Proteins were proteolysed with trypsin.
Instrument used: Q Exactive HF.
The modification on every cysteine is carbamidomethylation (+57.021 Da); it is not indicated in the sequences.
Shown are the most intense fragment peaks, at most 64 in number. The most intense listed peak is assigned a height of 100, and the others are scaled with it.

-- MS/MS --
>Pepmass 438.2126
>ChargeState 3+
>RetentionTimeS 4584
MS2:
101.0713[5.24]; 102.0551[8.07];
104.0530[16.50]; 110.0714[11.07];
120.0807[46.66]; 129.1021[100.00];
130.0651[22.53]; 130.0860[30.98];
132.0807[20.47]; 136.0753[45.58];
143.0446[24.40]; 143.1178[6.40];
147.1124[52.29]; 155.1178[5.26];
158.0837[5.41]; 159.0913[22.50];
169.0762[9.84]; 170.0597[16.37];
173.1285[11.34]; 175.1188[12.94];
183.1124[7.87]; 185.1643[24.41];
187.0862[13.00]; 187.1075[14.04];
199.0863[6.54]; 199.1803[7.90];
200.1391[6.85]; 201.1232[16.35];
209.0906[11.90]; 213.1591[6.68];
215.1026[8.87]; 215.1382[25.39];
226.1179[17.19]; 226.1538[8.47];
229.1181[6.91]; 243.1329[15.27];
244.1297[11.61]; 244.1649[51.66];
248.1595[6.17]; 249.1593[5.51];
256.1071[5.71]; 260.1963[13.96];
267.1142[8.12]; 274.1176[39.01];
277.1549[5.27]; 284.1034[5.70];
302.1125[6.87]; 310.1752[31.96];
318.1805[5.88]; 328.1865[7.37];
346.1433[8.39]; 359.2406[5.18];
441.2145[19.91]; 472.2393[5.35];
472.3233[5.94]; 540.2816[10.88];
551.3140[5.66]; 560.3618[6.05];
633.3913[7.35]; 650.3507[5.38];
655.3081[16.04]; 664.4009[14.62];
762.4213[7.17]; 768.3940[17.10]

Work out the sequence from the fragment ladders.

The precursor, m/z 438.2126 with charge state 3+, has neutral mass 1311.616 Da.

Reading the y ions from the C-terminus, with water plus a proton (19.018) as the start:
y1 147.1124: +128.0946 = K
y2 310.1752: +163.0628 = Y
y3 441.2145: +131.0393 = M
y4 540.2816: +99.0671 = V
y5 655.3081: +115.0265 = D
y6 768.3940: +113.0859 = L/I
Remainder from the last y ion to MH+: 544.23 = residues left unassigned

Together the steps give <gap 544.23>LDVMYK, with each open stretch written as its mass. Any L could be I.

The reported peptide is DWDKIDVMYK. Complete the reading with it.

Gap 544.23 -> DWDK (544.228)
The whole peptide comes to 1311.617 Da, against 1311.616 measured.

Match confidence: very high
Peak assignments: 104.05 is Imm-M, 129.10 is y1-18, 130.09 is y1-17, 136.08 is Imm-Y, 147.11 is y1, 159.09 is Imm-W, 274.12 is a2, 284.10 is b2-18, 302.11 is b2, 310.18 is y2, 328.19 is int IDV, 346.14 is int DVM, 441.21 is y3, 472.24 is int DKID, 540.28 is y4, 655.31 is y5, 768.39 is y6